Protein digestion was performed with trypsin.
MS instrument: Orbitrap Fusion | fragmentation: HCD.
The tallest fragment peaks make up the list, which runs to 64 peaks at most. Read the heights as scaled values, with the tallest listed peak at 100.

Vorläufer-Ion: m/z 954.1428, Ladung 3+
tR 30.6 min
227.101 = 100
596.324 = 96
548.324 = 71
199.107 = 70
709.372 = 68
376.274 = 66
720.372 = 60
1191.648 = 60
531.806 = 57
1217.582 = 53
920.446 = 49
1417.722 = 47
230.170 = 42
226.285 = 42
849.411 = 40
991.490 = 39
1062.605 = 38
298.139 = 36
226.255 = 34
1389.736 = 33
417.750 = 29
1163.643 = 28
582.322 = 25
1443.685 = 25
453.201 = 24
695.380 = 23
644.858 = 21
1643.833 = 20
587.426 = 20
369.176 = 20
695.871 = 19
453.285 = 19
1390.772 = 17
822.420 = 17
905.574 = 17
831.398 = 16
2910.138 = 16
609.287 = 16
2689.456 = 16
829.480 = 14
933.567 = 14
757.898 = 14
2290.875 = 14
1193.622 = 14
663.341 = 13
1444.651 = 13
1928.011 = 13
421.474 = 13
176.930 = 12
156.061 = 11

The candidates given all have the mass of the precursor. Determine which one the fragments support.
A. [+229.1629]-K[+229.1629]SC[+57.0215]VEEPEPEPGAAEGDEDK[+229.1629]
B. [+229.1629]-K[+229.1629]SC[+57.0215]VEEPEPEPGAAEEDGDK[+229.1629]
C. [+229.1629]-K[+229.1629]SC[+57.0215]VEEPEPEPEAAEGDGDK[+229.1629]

Answer: C, [+229.1629]-K[+229.1629]SC[+57.0215]VEEPEPEPEAAEGDGDK[+229.1629]. Matched b and y ion counts: 17 for A, 19 for B and 23 for C.

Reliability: firm, 99%
Peaks accounted for: y_1 376.274, y_3 548.324, y_4 663.341, y_5 720.372, y_6 849.411, y_7 920.446, y_8 991.490, y_10 1217.582, y_10(2+) 609.287, y_12 1443.685, b_1 587.426, b_3(2+) 417.750, b_4 933.567, b_5 1062.605, b_5(2+) 531.806, b_6 1191.648, b_6(2+) 596.324, b_7(2+) 644.858, b_8 1417.722, b_8(2+) 709.372, b_9(2+) 757.898, b_10 1643.833, b_10(2+) 822.420, y_6-18 831.398, a_6 1163.643, a_8 1389.736, internal EP-28 199.107, internal EP 227.101, internal PEA 298.139, internal PEAA 369.176, internal EPEP 453.201, intact tag 230.170